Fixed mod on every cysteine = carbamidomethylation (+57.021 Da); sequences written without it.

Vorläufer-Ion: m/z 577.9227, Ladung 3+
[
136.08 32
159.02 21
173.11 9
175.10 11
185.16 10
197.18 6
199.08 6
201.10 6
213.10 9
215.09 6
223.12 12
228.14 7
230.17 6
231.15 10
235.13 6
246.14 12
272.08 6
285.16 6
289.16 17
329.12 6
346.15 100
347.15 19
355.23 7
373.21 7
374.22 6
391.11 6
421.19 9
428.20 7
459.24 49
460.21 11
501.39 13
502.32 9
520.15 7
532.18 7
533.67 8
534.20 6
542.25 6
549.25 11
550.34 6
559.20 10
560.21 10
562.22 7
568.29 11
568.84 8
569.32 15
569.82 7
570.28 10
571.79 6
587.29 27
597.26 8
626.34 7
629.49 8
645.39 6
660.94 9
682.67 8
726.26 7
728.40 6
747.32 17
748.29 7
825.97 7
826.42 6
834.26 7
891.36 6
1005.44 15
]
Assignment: SASYGGGFGGGSCQLGGGR
Estimated confidence: confident
Modified residues: only the fixed ones | Molecular formula: C70H106N24O26S | Calculated mass: 1730.7431 Da | Precursor mass error: +1.8 ppm | Matched intensity: 54% | Bonds covered: 10 of 18 | Taxon: Homo sapiens | Observed mass: 1730.746 Da | Specificity: one end was not made by the enzyme
Annotation: {"136.08": "imm(Y)", "159.02": "b2", "175.10": "y1", "215.09": "y2-NH3", "228.14": "b3-H2O", "230.17": "y5^2", "246.14": "b3", "272.08": "y3-NH3", "289.16": "y3", "329.12": "y4-NH3", "346.15": "y4", "391.11": "b4-H2O", "421.19": "b10^2", "459.24": "y5", "460.21": "y5 M+1", "562.22": "b7-H2O", "569.32": "y6-H2O", "587.29": "y6", "747.32": "y7", "748.29": "y7 M+1", "891.36": "y9", "1005.44": "y11"}

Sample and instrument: The specimen is from Homo sapiens. Sample details: material: cervical cytology cells (ThinPrep liquid-based sample); method: Orbitrap Fusion Lumos, DDA. The proteins underwent trypsin digestion. Fragments were measured at unit resolution, so match them within 0.5 m/z.